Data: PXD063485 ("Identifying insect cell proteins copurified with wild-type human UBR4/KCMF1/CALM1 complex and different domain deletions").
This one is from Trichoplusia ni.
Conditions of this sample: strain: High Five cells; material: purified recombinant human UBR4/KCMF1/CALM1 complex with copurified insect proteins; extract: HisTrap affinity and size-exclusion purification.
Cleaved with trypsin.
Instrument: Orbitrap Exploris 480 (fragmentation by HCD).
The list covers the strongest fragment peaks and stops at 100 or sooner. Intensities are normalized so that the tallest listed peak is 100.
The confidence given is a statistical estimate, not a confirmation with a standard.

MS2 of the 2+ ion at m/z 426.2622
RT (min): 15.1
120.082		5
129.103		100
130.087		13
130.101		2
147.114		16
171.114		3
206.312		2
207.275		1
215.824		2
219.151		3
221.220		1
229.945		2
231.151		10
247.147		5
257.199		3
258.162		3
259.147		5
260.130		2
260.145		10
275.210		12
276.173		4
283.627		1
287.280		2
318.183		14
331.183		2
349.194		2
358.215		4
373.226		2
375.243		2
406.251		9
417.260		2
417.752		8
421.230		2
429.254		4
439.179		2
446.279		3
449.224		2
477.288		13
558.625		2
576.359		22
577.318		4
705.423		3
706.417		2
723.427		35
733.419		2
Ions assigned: 147.114 [y1], 275.210 [y2], 406.251 [y3], 477.288 [y4], 576.359 [y5], 723.427 [y6], 276.173 [b2], 375.243 [b3], 446.279 [b4], 577.318 [b5], 705.423 [b6], 129.103 [y1-H2O], 130.087 [y1-NH3], 257.199 [y2-H2O], 258.162 [b2-H2O], 259.147 [b2-NH3], 358.215 [b3-NH3], 429.254 [b4-NH3], 417.260 [prec-H2O(2+)], 417.752 [prec-NH3(2+)], 171.114 [int(VA)], 219.151 [int(FV-CO)], 247.147 [int(FV)], 260.145 [int(MK)], 318.183 [int(FVA)], 331.183 [int(AMK)], 449.224 [int(FVAM)], 120.082 [imm. F]
Shortlist:
  KFVAMKK - 0.99
Modified residues: none; Error: -0.0 ppm; Share of listed intensity explained: 89%; Backbone bonds with an ion: 6 of 6; Observed mass: 850.510 Da